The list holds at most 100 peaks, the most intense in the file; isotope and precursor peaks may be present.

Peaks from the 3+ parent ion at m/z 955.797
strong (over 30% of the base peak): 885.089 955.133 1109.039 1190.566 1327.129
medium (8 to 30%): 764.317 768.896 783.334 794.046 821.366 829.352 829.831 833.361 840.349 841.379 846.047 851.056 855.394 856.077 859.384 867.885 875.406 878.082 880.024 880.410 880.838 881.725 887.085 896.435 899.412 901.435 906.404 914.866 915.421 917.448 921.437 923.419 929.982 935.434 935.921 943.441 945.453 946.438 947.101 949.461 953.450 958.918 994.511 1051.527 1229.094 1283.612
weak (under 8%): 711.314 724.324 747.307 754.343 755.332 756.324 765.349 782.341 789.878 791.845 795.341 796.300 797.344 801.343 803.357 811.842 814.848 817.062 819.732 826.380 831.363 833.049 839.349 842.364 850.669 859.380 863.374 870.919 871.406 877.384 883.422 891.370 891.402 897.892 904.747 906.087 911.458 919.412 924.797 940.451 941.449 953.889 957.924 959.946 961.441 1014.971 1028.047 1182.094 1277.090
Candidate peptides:
1) LVSWYDNETGYSNKVLDLIAHISK(+100.02): 40%
Observed mass: 2864.369 Da
Peak assignments: 829.352 -> b14(2+); 856.077 -> y21(3+); 885.089 -> y22(3+); 929.982 -> y16(2+); 935.434 -> b16(2+); 994.511 -> y17(2+); 1051.527 -> y18(2+); 1109.039 -> y19(2+); 1190.566 -> y20(2+); 1283.612 -> y21(2+); 1327.129 -> y22(2+)

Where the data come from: The twelve runs share the code Eco41 and fall into three coded groups (A, C, D), four runs each. Proteins were subjected to digestion with trypsin.